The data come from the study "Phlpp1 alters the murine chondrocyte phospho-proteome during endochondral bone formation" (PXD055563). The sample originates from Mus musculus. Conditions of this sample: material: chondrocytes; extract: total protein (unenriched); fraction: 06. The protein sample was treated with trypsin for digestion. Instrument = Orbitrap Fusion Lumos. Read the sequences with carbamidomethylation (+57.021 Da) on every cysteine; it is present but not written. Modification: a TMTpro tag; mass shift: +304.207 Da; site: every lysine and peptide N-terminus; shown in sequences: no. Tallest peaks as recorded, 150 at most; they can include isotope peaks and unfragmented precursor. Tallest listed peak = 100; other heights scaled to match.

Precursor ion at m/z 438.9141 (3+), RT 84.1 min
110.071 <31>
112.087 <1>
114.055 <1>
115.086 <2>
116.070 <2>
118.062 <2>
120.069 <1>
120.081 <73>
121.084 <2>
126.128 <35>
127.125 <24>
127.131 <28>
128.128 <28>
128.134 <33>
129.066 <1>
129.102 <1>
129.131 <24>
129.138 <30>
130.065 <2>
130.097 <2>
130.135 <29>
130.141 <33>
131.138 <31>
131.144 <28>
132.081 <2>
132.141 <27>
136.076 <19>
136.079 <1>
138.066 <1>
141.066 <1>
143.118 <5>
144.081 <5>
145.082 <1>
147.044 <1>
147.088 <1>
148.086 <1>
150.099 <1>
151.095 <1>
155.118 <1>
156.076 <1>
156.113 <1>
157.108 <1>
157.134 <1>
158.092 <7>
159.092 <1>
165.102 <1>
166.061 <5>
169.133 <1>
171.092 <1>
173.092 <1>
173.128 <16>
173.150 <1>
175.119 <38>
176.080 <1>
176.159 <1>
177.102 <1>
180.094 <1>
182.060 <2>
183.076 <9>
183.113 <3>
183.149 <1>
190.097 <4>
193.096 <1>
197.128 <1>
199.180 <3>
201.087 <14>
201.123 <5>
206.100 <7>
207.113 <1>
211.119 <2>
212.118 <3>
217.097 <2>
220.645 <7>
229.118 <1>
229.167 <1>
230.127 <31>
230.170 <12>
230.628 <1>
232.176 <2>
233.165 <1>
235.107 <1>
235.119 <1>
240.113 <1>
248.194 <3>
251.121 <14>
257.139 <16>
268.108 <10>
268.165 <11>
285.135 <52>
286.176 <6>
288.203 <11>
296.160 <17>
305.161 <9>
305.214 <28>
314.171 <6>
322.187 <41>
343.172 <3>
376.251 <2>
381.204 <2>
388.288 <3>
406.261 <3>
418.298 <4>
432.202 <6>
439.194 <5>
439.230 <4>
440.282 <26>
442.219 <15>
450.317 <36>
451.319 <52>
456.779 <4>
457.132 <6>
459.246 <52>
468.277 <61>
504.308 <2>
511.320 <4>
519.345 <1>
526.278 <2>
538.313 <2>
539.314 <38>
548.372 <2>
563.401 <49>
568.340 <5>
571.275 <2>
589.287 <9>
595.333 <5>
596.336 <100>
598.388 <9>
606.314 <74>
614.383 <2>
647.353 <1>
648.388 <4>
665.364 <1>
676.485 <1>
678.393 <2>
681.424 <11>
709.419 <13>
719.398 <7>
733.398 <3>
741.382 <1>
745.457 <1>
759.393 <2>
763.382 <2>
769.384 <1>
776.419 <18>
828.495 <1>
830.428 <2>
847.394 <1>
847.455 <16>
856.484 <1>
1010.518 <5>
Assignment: YAGIFHFR
Match probability: 99%
Calculated mass: 1313.7205 Da; Precursor error: -0.0 ppm; Explained intensity: 70%; Bonds covered: 7 of 7; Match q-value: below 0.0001; Protein: Calpain-6 (Capn6, O35646); Residues: 117-124; Observed mass: 1313.720 Da; Order not fixed by the main ion series: none
Peak identities: y1 (175.119); y2 (322.187); y3 (459.246); y3 2+ (230.127); y4 (606.314); y5 (719.398); y6 (776.419); y7 (847.455); b1 (468.277); b2 (539.314); b3 (596.336); b4 (709.419); b5 (856.484); y1-H2O (157.108); y1-NH3 (158.092); y2-NH3 (305.161); y3-NH3 (442.219); y4-NH3 (589.287); y6-NH3 (759.393); y7-NH3 (830.428); a2 (511.320); a3 (568.340); a4 (681.424); a5 (828.495); internal AG (129.066); internal FH-CO (257.139); internal FH (285.135); internal FHF (432.202); Imm-H (110.071); Imm-R-NH3 (112.087); Imm-F (120.081); Imm-Y (136.076); whole tag (305.214); reporter ion (126.128); reporter ion (127.125); reporter ion (127.131); reporter ion (128.128); reporter ion (128.134); reporter ion (129.131); reporter ion (129.138); reporter ion (130.135); reporter ion (130.141); reporter ion (131.138); reporter ion (131.144); reporter ion (132.141); Imm-F isotope (121.084); y3 2+ isotope (230.628)